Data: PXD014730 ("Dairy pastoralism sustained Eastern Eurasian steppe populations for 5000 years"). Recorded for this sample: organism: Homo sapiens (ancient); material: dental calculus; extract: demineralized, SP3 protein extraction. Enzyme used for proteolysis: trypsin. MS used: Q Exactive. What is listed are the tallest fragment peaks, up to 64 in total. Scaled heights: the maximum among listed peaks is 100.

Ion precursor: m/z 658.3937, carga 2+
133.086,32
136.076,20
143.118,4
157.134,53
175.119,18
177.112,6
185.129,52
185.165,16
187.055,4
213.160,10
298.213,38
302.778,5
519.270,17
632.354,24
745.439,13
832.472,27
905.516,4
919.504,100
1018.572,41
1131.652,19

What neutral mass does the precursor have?
1314.773 Da, i.e. (m/z − 1.00728) × 2.

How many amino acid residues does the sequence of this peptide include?
The peptide has 12 residues.

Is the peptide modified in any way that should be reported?
Yes; carbamidomethylation on C10.

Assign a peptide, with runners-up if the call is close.
1. AILVSSLLAC[Carbamidomethyl]RL: near certain

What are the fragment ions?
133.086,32 n/a
136.076,20 n/a
143.118,4 n/a
157.134,53 a2
175.119,18 n/a
177.112,6 n/a
185.129,52 b2
185.165,16 internal LV-CO
187.055,4 n/a
213.160,10 internal LV
298.213,38 b3
302.778,5 n/a
519.270,17 y4
632.354,24 y5
745.439,13 y6
832.472,27 y7
905.516,4 n/a
919.504,100 y8
1018.572,41 y9
1131.652,19 y10

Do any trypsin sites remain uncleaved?
The sequence shows 1: after R11.

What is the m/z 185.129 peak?
m/z 185.129 is assigned as b2, that is, the first 2 residues (AI), charge 1+.